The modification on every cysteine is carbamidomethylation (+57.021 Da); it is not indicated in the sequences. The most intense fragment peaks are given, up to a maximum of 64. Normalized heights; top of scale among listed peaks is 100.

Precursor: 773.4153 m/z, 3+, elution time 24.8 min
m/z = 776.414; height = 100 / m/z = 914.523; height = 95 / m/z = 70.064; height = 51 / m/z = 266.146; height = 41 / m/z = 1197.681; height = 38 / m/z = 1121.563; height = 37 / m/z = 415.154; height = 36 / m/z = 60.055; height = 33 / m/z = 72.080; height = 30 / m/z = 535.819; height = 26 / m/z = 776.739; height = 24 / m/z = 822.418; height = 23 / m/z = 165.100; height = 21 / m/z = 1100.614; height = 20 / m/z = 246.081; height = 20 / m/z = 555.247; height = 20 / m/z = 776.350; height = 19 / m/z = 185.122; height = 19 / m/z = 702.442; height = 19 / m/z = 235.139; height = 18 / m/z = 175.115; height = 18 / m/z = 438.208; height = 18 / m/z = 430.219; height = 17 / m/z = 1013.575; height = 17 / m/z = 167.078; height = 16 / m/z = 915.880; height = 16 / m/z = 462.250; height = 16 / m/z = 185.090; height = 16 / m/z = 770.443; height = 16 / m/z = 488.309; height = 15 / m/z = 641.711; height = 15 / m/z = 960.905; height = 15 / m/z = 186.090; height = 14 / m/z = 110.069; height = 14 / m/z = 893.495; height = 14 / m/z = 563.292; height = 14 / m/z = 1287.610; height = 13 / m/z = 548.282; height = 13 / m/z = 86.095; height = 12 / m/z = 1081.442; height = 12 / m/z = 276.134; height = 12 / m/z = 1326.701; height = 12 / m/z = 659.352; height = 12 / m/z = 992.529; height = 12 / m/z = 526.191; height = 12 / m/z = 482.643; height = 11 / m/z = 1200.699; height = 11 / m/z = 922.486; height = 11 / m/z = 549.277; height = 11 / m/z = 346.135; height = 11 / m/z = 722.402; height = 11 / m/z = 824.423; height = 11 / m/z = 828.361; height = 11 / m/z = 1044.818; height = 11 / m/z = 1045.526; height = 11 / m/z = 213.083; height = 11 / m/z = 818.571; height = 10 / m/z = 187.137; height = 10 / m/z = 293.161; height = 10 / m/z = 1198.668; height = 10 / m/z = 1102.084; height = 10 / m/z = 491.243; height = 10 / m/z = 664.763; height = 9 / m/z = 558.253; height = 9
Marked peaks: 70.064 (Imm-P), 72.080 (Imm-V), 86.095 (Imm-L/I), 175.115 (y1), 488.309 (y4), 659.352 (b5), 702.442 (y6), 822.418 (b6), 914.523 (y8), 992.529 (b8), 1013.575 (y9), 1100.614 (y10), 1121.563 (b9), 1197.681 (y11), 1198.668 (y11 13C), 1287.610 (b11-H2O), 1326.701 (y12)
Best candidate: RFQQVYVAEPSVPDTISILR
Match confidence: 0.99
Precursor mass error: -8.2 ppm
Intensity explained: 35%
Cleavages seen: 10 of 19
Observed mass: 2317.224 Da
Order taken from the database: R1-V5, V7-A8, P13-D14, T15-I16, S17-L19

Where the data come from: Sample conditions: organism: Sesbania bispinosa; material: seed; extract: Tris-HCl buffer extract, ammonium sulfate precipitated, SDS-PAGE in-gel tryptic digest. Protein digestion was performed with trypsin. Recorded on 6540 Q-TOF LC/MS.